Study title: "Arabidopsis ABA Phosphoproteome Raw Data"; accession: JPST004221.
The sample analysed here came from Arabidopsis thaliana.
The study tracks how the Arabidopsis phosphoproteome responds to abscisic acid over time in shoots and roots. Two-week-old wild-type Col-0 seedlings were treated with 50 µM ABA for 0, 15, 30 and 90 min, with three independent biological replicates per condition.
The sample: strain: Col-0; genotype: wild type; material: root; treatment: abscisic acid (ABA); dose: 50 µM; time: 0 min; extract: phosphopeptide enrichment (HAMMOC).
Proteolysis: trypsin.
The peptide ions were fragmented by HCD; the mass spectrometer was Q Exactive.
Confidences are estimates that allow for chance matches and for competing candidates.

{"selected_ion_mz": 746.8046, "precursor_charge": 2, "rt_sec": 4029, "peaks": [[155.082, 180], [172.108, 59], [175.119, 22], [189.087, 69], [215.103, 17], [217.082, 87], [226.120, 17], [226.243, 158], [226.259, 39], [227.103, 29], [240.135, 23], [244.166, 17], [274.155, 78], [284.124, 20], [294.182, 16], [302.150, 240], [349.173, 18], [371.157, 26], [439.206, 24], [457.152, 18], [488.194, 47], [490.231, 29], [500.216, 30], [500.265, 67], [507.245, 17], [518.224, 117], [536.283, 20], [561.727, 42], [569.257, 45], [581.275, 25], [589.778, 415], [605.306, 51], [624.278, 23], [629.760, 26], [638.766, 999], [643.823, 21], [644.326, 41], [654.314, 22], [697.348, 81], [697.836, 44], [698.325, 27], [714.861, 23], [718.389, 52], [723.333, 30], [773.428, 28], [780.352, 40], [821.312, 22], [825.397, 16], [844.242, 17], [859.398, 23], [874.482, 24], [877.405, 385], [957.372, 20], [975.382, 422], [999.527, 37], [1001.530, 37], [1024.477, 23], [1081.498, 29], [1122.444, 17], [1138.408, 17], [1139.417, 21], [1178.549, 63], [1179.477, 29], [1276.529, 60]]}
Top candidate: SEPGFPGS[Phospho]FSASDK (98%)
Chemical formula: C62H90N15O26P
Theoretical neutral mass: 1491.5919 Da
Error: +1.8 ppm
Explained intensity: 75%
Protein match: (thale cress) hypothetical protein (At4g37300, A0A7G2F438)
Taxon: Arabidopsis thaliana
Order not shown by the fragments: S1-E2, P6-G7, S10-A11, S12-K14
Matched peaks:
m/z 349.173: y3
m/z 507.245: y5
m/z 654.314: y6
m/z 821.312: y7
m/z 975.382: y9
m/z 488.194: y9²⁺
m/z 1122.444: y10
m/z 561.727: y10²⁺
m/z 1179.477: y11
m/z 1276.529: y12
m/z 638.766: y12²⁺
m/z 217.082: b2
m/z 371.157: b4
m/z 518.224: b5
m/z 723.333: y7-H3PO4
m/z 780.352: y8-H3PO4
m/z 877.405: y9-H3PO4
m/z 957.372: y9-H2O
m/z 439.206: y9-H3PO4²⁺
m/z 1024.477: y10-H3PO4
m/z 1081.498: y11-H3PO4
m/z 1178.549: y12-H3PO4
m/z 589.778: y12-H3PO4²⁺
m/z 629.760: y12-H2O²⁺
m/z 500.216: b5-H2O
m/z 189.087: a2
m/z 490.231: a5
m/z 155.082: internal-PG
m/z 227.103: internal-EP
m/z 284.124: internal-EPG
m/z 302.150: internal-PGF